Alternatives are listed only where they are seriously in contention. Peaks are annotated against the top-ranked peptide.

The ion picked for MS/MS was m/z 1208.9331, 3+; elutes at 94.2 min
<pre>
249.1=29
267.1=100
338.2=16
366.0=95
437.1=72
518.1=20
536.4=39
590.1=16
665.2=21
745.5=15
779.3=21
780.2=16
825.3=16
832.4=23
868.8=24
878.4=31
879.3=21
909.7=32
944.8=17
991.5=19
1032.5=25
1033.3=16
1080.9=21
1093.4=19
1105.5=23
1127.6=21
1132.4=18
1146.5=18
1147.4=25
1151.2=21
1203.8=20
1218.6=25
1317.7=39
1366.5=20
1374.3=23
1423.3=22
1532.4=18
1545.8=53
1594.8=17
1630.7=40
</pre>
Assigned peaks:
| m/z | ion |
|---|---|
| 267.1 | b2 |
| 366.0 | b3 |
| 437.1 | b4 |
| 1630.7 | y32²⁺ |
| 1317.7 | y26²⁺ |
| 536.4 | b5 |
| 909.7 | y19²⁺ |
| 878.4 | b8 |
| 249.1 | b2-H2O |
| 1032.5 | y11 |
| 1218.6 | y13 or b11 |
| 1147.4 | y12 |
| 868.8 | b15²⁺ |
| 832.4 | y9 |
| 1105.5 | b10 |
| 1374.3 | y27²⁺ |
| 665.2 | b6 |
| 1151.2 | b34³⁺ |
| 879.3 | b8 M+1 |
| 779.3 | b7 |
| 518.1 | y5 |
| 1203.8 | y24²⁺ or b22²⁺ |
| 991.5 | b9 |
| 1146.5 | y23²⁺ |
| 1594.8 | y31²⁺ |
| 944.8 | y20²⁺ |
| 1033.3 | y11 M+1 |
| 338.2 | a3 |
| 745.5 | y8 |
Leading candidate: [+42.0106]-SHVAVENVLNLDQQFAGLDLNSADAESGVAGTKGR
Confidence in the match: near certain, 99%
PTMs: acetylation on the N-terminus
Chemical formula: C153H246N46O56
Precursor error: -1.1 ppm
Intensity explained: 79%
Bond coverage: 18 of 34
Observed mass: 3623.777 Da
Stretches of unproven order: S1-H2, L11-D12, Q13-F15, G17-A23, A25-E26, G28-A30, G31-G34

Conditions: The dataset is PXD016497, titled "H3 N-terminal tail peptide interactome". The sample is from Xenopus laevis. Experimental condition: material: egg extract; extract: biotinylated H3.3 N-terminal tail peptide pull-down, streptavidin beads. Protease for the digest: trypsin. Spectra from Orbitrap Fusion, fragmentation method HCD. Fragment masses are of low resolution, good to about 0.5 m/z.